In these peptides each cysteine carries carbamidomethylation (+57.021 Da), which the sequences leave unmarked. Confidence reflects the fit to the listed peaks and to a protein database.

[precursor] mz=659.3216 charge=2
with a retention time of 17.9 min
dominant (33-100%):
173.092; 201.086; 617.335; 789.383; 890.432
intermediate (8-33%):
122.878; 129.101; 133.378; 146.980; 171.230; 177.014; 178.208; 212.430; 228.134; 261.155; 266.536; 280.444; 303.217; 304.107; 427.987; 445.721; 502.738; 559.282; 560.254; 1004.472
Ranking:
1. AELNTGDGGGGKGGK [high]
Monoisotopic mass: 1316.6321 Da; Error: -2.6 ppm; Explained intensity: 70%; Source protein: Biopolymer transporter ExbD (Fjoh_0491, A5FMP2); Protein positions: 2-16; Order taken from the database: A1-E2, G6-D7, G8-K12, G13-K15
Ions assigned: 201.086 (b2) | 789.383 (y10) | 890.432 (y11) | 617.335 (y8) | 173.092 (a2) | 1004.472 (y12) | 559.282 (y13^2) | 502.738 (y12^2) | 261.155 (y3) | 228.134 (int LN) | 445.721 (y11^2) | 129.101 (y1-H2O)

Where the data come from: The sample material stems from Flavobacterium johnsoniae UW101. Sample details: strain: UW101; extract: SDS-PAGE gel bands, trypsin digest. Digestion enzyme: trypsin. Note that the instrument was Orbitrap Fusion Lumos.